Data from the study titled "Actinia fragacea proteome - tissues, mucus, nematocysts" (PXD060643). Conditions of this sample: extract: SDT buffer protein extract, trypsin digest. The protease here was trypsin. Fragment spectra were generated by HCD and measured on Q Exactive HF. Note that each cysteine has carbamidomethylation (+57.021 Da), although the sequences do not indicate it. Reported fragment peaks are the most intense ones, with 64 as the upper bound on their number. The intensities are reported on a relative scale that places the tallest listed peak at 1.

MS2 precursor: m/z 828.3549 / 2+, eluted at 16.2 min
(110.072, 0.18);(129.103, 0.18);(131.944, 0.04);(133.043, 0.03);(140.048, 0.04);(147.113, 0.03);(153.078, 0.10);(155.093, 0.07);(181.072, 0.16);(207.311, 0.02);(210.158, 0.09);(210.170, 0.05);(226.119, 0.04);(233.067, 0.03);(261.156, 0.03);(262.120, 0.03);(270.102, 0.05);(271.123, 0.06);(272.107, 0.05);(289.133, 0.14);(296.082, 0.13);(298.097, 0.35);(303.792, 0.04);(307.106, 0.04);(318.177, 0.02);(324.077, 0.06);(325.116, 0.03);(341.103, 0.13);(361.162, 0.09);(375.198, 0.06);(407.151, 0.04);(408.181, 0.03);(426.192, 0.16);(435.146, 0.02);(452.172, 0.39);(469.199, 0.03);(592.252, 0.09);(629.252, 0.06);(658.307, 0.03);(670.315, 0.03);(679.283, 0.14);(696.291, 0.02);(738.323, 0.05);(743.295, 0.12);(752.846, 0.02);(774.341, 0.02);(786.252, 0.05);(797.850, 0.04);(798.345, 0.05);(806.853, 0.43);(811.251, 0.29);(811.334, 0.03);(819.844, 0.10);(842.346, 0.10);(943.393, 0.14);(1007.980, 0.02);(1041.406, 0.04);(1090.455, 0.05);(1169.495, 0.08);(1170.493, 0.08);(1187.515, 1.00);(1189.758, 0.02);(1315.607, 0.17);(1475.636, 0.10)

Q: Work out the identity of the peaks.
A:
147.113 → y1
261.156 → y2
318.177 → y3
375.198 → y4
592.252 → y6
679.283 → y7
842.346 → y8
943.393 → y9
1090.455 → y10
1187.515 → y11
1315.607 → y12
658.307 → y12^2
1475.636 → y13
738.323 → y13^2
181.072 → b1
341.103 → b2
469.199 → b3
129.103 → y1-H2O
1169.495 → y11-H2O
1170.493 → y11-NH3
452.172 → b3-NH3
696.291 → b5-NH3
153.078 → a1
819.844 → parent-NH3^2
289.133 → internal CK
110.072 → immonium H
133.043 → immonium C(cam)

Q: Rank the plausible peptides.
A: {"[+43.0058]-HCKPFTYSGCGGNK": "85%", "another sequence or form": "15%"}

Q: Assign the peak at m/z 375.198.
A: m/z 375.198 is identified as y4, representing the last 4 residues (GGNK), charge 1+.

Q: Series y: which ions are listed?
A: y1, y2, y3, y4, y6, y7, y8, y9, y10, y11, y12 and y13.

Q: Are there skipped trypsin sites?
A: None present.

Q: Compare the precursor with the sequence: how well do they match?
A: The theoretical m/z is 828.3563, which gives an error of -1.7 ppm.